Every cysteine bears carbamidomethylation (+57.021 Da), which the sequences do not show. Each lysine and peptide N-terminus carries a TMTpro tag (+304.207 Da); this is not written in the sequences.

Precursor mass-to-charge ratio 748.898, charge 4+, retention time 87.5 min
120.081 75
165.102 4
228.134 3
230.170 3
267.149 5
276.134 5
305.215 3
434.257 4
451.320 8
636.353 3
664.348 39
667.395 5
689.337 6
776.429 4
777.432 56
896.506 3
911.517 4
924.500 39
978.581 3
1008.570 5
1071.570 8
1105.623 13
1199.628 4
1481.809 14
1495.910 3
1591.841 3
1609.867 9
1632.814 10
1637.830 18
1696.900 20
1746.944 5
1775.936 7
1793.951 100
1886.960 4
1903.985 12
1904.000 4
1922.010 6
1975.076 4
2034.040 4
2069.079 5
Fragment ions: [(1793.951, "y13"), (120.081, "imm. F"), (777.432, "b4"), (924.500, "b5"), (664.348, "b3"), (1696.900, "y12"), (1481.809, "y10"), (1105.623, "y7"), (1609.867, "y11"), (451.320, "y1"), (1071.570, "b6"), (1775.936, "y13-H2O"), (689.337, "internal PSQGYR"), (1922.010, "y14"), (667.395, "y3"), (276.134, "internal FQ"), (1008.570, "y6"), (2069.079, "y15"), (911.517, "y5"), (1199.628, "b7"), (1904.000, "y14-H2O"), (434.257, "b1"), (896.506, "a5"), (305.215, "tag ion"), (636.353, "a3")]
Suggested sequence: ETEIFFQPSQGYRPPPFSEK (confidence 99%)
Modified residues: only the fixed ones | Formula: C127[13C]14H208N28[15N]4O39 | Calculated monoisotopic mass: 2991.5628 Da | Share of listed intensity explained: 84% | Backbone bonds with an ion: 14 of 19 | Neutral mass: 2991.563 Da

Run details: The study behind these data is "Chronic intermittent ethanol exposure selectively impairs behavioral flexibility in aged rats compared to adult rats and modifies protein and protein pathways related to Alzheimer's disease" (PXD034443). Sample source (organism): Rattus norvegicus. Conditions of this sample: material: hippocampus; time: young adult (8 weeks old at start); tmt mix: ethanol gavage and water gavage rats; fraction: 4. Proteins were cut into peptides with trypsin. The instrument was Q Exactive HF.